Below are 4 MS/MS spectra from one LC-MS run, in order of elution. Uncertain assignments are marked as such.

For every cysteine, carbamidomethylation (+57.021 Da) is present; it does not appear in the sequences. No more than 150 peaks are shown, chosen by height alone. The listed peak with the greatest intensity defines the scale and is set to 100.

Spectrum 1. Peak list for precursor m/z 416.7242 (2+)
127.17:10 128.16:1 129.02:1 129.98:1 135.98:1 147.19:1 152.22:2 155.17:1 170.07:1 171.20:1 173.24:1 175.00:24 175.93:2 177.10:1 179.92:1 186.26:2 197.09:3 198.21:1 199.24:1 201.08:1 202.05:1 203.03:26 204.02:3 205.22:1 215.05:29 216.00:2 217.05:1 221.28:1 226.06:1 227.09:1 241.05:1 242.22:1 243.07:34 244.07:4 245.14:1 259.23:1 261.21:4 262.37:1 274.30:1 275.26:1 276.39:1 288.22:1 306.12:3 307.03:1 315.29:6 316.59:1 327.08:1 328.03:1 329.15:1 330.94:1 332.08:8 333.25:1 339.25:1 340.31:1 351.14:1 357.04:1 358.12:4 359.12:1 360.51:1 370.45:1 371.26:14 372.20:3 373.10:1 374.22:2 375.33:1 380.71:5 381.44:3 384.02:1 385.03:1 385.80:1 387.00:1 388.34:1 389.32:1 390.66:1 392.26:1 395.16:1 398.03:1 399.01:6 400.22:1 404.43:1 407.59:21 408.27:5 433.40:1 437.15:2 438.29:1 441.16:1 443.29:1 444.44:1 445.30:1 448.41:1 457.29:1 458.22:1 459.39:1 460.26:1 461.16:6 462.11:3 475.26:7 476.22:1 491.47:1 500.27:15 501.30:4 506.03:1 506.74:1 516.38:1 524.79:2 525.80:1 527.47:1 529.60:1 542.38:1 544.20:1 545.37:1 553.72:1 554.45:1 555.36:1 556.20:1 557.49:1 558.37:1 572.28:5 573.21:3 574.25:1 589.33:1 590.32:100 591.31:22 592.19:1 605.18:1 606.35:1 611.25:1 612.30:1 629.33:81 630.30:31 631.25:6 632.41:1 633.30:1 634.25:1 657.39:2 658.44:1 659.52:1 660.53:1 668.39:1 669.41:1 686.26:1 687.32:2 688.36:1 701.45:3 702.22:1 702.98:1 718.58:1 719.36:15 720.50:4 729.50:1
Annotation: 261.21 is y2 +NK; 374.22 is y3 +L; 475.26 is y4 +T; 590.32 is y5 +D; 719.36 is y6 +E; 243.07 is b2 +LE; 358.12 is b3 +D; 215.05 is a2; 407.59 is parent-H2O++; 359.12 is b3 13C; 476.22 is y4 13C; 591.31 is y5 13C; 720.50 is y6 13C
Likeliest peptide: LEDTLNK (0.99)
Molecular formula: C35H61N9O14; Intensity explained: 41%; Bonds covered: 5 of 6; Specificity: one end was not made by the enzyme

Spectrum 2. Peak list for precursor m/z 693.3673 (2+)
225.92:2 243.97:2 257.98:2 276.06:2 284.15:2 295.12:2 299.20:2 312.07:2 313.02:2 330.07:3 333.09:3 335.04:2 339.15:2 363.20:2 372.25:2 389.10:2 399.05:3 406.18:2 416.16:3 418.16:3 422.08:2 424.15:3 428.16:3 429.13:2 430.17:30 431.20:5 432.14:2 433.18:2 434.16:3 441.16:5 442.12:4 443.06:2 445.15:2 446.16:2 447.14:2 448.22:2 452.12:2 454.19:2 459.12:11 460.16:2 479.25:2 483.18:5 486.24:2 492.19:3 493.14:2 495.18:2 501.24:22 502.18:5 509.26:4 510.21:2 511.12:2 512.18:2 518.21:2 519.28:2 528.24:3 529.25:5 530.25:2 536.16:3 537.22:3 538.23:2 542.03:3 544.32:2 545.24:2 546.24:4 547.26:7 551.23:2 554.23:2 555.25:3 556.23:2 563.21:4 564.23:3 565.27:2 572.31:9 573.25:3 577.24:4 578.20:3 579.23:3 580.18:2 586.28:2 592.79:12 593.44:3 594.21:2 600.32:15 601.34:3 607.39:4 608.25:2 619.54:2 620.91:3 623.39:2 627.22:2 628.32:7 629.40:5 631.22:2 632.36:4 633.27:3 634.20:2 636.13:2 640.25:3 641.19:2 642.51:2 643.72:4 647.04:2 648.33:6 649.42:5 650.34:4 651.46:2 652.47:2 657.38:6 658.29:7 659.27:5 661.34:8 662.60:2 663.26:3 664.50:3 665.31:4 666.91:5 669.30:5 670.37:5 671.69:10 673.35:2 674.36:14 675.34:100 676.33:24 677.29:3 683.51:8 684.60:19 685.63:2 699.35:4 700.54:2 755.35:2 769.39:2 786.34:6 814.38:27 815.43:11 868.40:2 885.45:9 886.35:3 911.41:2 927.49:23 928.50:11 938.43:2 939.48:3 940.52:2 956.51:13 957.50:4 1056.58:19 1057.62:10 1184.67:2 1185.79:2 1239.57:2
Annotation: 276.06 is y2 +EK; 333.09 is y3 +G; 430.17 is y4 +P; 501.24 is y5 +A; 600.32 is y6 +V; 699.35 is y7 +V; 814.38 is y8 +D; 927.49 is y9 +I; 1056.58 is y10 +E; 592.79 is y11++ +K; 330.07 is b3 +SNK; 459.12 is b4 +E; 572.31 is b5 +I; 786.34 is b7 +DV; 885.45 is b8 +V; 956.51 is b9 +A; 312.07 is b3-H2O; 441.16 is b4-H2O; 555.25 is b5-NH3; 669.30 is b6-H2O; 769.39 is b7-NH3; 868.40 is b8-NH3; 939.48 is b9-NH3; 544.32 is a5; 684.60 is parent-H2O++; 460.16 is b4 13C; 502.18 is y5 13C; 573.25 is b5 13C; 601.34 is y6 13C; 700.54 is y7 13C; 815.43 is y8 13C; 886.35 is b8 13C; 928.50 is y9 13C; 940.52 is b9-NH3 13C; 957.50 is b9 13C; 1057.62 is y10 13C
Likeliest peptide: SNKEIDVVAPGEK (0.99)
Molecular formula: C59H100N16O22; Intensity explained: 40%; Bonds covered: 10 of 12; Specificity: one end was not made by the enzyme

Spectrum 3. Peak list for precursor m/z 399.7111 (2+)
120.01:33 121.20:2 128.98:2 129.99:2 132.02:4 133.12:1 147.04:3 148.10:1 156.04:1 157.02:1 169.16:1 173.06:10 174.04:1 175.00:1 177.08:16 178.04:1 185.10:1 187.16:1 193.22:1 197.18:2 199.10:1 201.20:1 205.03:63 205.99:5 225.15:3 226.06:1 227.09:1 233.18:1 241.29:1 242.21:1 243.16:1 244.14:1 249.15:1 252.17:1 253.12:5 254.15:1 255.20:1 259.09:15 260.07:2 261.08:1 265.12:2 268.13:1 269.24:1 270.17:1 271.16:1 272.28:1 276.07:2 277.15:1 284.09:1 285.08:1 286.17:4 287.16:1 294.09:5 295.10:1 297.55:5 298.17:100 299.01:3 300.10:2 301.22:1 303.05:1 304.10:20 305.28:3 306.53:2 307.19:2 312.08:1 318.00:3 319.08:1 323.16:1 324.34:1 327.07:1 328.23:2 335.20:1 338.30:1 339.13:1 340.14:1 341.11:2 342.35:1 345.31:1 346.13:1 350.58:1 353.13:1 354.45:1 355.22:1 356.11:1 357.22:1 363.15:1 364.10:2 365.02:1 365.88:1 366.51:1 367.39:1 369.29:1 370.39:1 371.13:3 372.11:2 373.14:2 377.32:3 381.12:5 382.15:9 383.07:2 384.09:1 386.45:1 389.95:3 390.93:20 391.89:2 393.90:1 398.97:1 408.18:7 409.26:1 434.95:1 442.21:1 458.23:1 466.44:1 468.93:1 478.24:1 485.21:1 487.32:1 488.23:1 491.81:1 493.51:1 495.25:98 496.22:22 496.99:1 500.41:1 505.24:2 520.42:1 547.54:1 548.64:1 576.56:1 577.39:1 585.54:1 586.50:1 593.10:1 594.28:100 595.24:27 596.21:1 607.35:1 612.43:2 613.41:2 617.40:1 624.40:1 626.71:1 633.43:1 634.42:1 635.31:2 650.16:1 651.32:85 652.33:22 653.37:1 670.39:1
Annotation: 147.04 is y1 +K; 294.09 is y2 +F; 408.18 is y3 +N; 495.25 is y4 +S; 594.28 is y5 +V; 651.32 is y6 +G; 205.03 is b2 +FG; 304.10 is b3 +V; 128.98 is y1-H2O; 286.17 is b3-H2O; 373.14 is b4-H2O; 177.08 is a2; 390.93 is parent-H2O++; 409.26 is y3 13C; 496.22 is y4 13C; 595.24 is y5 13C
Likeliest peptide: FGVSNFK (0.99)
Molecular formula: C38H55N9O10; Intensity explained: 58%; Bonds covered: 6 of 6; Specificity: one end was not made by the enzyme

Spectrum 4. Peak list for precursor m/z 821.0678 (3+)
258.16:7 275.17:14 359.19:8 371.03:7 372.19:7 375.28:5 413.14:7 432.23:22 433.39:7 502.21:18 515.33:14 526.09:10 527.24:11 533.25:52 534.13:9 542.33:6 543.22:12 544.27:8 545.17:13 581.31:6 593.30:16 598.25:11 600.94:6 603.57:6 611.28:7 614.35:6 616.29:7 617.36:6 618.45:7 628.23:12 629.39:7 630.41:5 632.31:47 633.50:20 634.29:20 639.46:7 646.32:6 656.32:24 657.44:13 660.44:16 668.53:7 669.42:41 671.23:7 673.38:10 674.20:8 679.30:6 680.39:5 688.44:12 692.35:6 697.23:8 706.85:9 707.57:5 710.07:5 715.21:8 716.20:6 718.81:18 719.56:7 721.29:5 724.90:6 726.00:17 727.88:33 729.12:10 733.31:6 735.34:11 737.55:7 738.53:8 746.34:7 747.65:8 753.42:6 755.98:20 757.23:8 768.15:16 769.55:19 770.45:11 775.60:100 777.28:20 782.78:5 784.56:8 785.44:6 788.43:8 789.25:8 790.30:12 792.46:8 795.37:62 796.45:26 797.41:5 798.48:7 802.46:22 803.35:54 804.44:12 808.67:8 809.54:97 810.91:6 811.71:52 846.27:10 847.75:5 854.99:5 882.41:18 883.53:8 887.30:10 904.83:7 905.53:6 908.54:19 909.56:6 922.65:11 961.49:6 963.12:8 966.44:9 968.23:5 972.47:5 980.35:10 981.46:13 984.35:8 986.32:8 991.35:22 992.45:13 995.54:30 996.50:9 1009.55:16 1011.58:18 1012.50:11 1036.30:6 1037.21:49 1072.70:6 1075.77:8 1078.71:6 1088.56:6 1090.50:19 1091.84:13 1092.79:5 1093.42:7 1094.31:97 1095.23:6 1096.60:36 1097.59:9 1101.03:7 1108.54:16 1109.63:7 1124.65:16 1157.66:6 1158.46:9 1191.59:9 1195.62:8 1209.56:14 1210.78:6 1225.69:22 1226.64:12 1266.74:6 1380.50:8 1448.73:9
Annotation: 502.21 is y4; 688.44 is y6 +AD; 882.41 is y8 +GH; 1011.58 is y9 +E; 1124.65 is y10 +L; 1380.50 is y13 +NAA; 854.99 is y16++ +TNL; 1094.31 is y20++; 775.60 is y21+++ +H; 275.17 is b2 +HH; 753.42 is b6; 669.42 is b12++; 726.00 is b13++ +L; 790.30 is b14++ +E; 887.30 is b16++ +GH; 980.35 is b18++ +AD; 1037.21 is b19++ +L; 1101.03 is b20++ +Q; 735.34 is b6-H2O; 660.44 is b12-H2O++; 598.25 is y11++ or b10++; 634.29 is y12++ or b11++; 883.53 is y8 13C; 1012.50 is y9 13C
Likeliest peptide: HHN[+0.9840]TYVTNLNAALEGHADLQNK (0.65); HHNTYVTN[+0.9840]LNAALEGHADLQNK (0.15); HHNTYVTNLN[+0.9840]AALEGHADLQNK (0.10)
Localization is not certain.

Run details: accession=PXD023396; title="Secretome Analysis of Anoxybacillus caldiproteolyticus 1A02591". The sample originates from Thermaerobacillus caldiproteolyticus. Sample details: strain: 1A02591; material: culture supernatant (secretome); medium: casein medium (0.3% casein, 0.2% yeast extract, artificial seawater, pH 7.5); time: 12 h growth at 55°C; extract: TCA/acetone precipitated proteins, trypsin digest; genome: JAEILW000000000. Protease for the digest: trypsin. MS instrument: LTQ Orbitrap Elite | fragmentation: CID. Fragment tolerance: 0.5 m/z.